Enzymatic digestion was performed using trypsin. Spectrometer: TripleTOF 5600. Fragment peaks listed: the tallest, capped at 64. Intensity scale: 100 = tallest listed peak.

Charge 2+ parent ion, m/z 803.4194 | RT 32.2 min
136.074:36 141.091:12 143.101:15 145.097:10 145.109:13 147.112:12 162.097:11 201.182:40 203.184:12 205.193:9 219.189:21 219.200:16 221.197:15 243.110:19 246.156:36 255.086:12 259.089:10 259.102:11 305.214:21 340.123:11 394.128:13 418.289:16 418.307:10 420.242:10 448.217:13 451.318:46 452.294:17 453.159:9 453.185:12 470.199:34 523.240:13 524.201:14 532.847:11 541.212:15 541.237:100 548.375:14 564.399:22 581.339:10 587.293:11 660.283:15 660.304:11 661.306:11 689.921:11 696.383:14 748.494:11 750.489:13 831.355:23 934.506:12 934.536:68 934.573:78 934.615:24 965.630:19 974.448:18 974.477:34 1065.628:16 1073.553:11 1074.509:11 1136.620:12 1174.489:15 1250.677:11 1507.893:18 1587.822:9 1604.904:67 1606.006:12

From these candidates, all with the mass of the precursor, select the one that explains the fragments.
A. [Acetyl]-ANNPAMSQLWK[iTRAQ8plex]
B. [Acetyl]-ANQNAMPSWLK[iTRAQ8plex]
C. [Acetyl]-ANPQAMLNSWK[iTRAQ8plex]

B, which is [Acetyl]-ANQNAMPSWLK[iTRAQ8plex]. Matching b and y ions: 2 for A, 8 for B and 1 for C.

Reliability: confident
Annotated peaks:
y1+ +K[iTRAQ8plex]: 451.318
y2+ +L: 564.399
y3+ +W: 750.489
y5+ +PS: 934.573
y6+ +M: 1065.628
y8+ +NA: 1250.677
b4+: 470.199
b5+ +A: 541.237
b5-NH3+: 524.201
tag ion: 305.214